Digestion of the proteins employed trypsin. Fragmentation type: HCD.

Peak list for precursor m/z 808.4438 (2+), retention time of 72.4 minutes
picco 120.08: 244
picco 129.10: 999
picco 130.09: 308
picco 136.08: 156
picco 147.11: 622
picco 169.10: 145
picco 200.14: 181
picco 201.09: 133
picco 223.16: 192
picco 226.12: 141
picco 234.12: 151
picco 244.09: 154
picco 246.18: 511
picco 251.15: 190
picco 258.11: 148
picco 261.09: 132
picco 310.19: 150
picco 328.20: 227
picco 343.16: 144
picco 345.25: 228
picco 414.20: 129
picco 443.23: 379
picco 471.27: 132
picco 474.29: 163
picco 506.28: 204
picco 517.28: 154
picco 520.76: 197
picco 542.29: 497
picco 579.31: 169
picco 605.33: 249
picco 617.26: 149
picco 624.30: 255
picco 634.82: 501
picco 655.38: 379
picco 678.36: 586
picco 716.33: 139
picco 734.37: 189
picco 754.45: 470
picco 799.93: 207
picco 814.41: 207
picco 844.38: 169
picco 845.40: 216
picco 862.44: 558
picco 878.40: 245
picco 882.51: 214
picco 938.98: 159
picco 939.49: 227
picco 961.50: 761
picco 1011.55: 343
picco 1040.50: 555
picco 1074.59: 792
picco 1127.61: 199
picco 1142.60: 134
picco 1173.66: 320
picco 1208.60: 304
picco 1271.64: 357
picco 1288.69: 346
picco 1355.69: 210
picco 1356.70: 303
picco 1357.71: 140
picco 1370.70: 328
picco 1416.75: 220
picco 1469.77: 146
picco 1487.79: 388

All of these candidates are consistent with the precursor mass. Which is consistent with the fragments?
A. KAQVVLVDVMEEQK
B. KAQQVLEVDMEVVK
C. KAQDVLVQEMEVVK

Option C, KAQDVLVQEMEVVK. b and y ion matches: 8 for A, 16 for B and 26 for C.

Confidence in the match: 0.99
Peak assignments: y1-H2O (129.10); y9 (1074.59); y8 (961.50); y1 (147.11); y7 (862.44); y2 (246.18); b5 (542.29); b7 (754.45); y13 (1487.79); b4 (443.23); b6 (655.38); b11 (1271.64); y11 (1288.69); b9 (1011.55); b12 (1370.70); y10 (1173.66); y1-NH3 (130.09); y5 (605.33); y3 (345.25); b3 (328.20); y12 (1416.75); b8 (882.51); parent-NH3^2+ (799.93); b9^2+ (506.28); y6 (734.37); b2 (200.14); y4 (474.29); QD internal (244.09); b3-H2O (310.19); QE internal (258.11); b13 (1469.77); QDV internal (343.16); b10 (1142.60); EM internal (261.09); AQDV internal (414.20)